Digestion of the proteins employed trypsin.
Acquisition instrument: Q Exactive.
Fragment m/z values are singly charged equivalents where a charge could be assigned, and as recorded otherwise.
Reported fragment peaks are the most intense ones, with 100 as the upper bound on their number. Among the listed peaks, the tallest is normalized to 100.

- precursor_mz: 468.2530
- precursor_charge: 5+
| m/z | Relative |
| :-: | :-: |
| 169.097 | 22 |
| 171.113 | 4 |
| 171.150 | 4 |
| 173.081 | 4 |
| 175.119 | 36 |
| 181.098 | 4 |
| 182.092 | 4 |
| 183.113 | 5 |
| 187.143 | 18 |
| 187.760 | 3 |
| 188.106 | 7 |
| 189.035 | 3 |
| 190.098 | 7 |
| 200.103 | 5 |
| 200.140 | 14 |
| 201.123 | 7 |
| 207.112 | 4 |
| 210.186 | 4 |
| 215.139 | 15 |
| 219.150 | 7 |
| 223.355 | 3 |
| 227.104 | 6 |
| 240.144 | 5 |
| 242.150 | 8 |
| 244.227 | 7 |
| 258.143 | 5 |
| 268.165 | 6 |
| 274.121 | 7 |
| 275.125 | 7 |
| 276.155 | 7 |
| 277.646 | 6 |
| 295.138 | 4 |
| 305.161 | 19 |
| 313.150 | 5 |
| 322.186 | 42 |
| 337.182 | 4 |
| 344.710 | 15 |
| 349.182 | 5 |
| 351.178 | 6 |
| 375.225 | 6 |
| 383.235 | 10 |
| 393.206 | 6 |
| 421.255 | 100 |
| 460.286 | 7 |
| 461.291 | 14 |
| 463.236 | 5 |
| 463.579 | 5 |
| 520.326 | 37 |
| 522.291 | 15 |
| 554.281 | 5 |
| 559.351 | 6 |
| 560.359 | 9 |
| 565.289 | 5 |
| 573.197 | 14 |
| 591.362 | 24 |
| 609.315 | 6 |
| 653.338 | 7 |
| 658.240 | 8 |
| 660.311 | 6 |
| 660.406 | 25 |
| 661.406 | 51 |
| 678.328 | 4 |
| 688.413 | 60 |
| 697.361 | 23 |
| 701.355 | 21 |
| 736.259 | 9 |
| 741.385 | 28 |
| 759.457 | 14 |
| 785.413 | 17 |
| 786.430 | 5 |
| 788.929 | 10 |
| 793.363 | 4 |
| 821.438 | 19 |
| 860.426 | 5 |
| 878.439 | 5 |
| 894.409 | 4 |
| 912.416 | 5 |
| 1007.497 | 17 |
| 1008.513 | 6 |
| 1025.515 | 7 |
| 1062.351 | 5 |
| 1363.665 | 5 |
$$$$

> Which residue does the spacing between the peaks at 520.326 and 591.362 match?
It works out to 71.036, which fits alanine (A) (residue mass 71.037).

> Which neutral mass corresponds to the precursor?
2336.229 Da, from (m/z − 1.00728) × 5.

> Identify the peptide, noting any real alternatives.
ITYYHLSFPTNIQAPAVVFR
Reliability: high

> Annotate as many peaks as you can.
169.097 int. AP; 171.113 int. AV; 175.119 y1; 183.113 int. LS-H2O; 187.143 a2; 200.103 int. QA; 201.123 int. LS; 215.139 b2; 242.150 int. IQ; 268.165 int. PAV; 295.138 int. PTN-H2O; 305.161 y2-NH3; 313.150 int. PTN; 322.186 y2; 344.710 y6^2; 421.255 y3; 520.326 y4; 591.362 y5; 660.311 b5-H2O; 678.328 b5; 688.413 y6; 759.457 y7; 860.426 b7-H2O; 878.439 b7; 1007.497 b8-H2O; 1025.515 b8

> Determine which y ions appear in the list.
y1, y2, y3, y4, y5, y6 and y7.